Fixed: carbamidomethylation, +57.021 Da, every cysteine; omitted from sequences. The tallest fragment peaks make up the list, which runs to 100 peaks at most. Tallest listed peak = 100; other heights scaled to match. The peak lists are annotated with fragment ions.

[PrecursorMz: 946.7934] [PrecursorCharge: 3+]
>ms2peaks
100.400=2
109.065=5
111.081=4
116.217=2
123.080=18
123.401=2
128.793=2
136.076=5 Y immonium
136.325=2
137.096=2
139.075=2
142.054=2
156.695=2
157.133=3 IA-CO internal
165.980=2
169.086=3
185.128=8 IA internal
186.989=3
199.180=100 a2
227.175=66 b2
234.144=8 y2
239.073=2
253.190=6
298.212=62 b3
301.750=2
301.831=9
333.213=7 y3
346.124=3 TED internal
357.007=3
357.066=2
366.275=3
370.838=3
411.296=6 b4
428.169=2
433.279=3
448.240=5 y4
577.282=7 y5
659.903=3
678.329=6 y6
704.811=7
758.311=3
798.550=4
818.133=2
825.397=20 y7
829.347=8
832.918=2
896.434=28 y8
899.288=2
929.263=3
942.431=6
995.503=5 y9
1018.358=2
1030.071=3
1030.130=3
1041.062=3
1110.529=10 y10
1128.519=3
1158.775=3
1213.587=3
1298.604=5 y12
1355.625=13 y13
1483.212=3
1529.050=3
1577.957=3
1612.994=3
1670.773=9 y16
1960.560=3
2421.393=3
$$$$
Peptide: LIALYDDNHISIDGSTDVAFTEDVSK (secure)
PTMs: none
Formula: C124H192N30O46
Share of listed intensity explained: 69%
Cleavages seen: 15 of 25
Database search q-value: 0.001
Source protein: Transketolase (tktA, P73282)
Protein positions: 184-209
Taxon: Synechocystis sp.
Neutral mass: 2837.358 Da

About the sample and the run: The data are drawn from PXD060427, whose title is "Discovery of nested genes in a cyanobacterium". Sample from Synechocystis sp. PCC 6803. The sample: strain: PCC 6803; material: cells; genotype: wild type with plasmid pVZ322S expressing Slr1079-3xFLAG; treatment: bait: Slr1079-3xFLAG; time: 24 h after rhamnose induction; medium: CD medium (high-density cultivation); extract: anti-FLAG co-immunoprecipitation eluate. The protein sample was treated with trypsin for digestion. Analysis was carried out on Q Exactive HF. Note that fragments of known charge are reported as if singly charged.